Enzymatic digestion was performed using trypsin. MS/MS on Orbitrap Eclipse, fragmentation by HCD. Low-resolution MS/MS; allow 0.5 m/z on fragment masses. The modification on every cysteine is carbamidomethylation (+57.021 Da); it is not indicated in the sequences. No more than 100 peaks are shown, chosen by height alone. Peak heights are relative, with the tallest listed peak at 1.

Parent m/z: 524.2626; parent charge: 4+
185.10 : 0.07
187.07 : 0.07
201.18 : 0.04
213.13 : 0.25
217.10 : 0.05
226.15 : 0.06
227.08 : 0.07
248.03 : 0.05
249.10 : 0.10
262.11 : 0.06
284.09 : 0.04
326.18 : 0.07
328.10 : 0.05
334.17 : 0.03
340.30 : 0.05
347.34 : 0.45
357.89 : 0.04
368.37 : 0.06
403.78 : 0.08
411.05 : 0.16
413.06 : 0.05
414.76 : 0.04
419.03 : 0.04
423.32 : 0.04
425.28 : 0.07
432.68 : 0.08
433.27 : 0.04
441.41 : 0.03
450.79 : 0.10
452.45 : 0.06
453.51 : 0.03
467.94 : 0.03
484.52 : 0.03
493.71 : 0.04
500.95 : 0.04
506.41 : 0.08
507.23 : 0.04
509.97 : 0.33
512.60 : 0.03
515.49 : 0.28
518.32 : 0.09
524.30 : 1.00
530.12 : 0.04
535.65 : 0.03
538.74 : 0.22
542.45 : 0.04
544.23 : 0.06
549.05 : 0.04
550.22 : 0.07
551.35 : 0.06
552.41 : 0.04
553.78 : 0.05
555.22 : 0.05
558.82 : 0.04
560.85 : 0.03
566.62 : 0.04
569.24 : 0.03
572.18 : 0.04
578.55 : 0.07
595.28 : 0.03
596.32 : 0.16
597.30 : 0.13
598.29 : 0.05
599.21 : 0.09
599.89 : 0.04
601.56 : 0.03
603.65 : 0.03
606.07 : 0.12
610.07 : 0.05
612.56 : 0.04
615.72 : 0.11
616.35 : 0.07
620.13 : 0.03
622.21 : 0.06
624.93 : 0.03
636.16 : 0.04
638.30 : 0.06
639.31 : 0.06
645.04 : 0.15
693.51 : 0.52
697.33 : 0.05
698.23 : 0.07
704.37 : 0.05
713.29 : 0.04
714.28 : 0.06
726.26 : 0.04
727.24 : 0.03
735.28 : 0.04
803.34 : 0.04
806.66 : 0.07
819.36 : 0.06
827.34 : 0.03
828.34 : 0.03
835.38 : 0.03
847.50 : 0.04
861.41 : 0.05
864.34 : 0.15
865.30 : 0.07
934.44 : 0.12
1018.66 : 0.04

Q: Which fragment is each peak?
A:
425.28	y3 +LHR
213.13	y3^2
596.32	y6 +GGG
693.51	y7 +P
347.34	y7^2
1018.66	y10 +PDL
509.97	y10^2
615.72	y12^2 +PD
411.05	y12^3
226.15	b2 +PK
735.28	b7
368.37	b7^2
864.34	b8 +E
432.68	b8^2
538.74	b10^2 +PD
645.04	b12^2 +PD
835.38	b17^2
865.30	b8 M+1

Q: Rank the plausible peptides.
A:
  PKPEPDAEPDPDLPGGGLHR	confident

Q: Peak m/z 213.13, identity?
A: Peak at m/z 213.13, assigned y3^2: the last 3 residues (LHR), charge 2+.

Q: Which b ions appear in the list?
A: b2, b7, b8, b10, b12 and b17.

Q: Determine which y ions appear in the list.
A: y3, y6, y7, y10 and y12.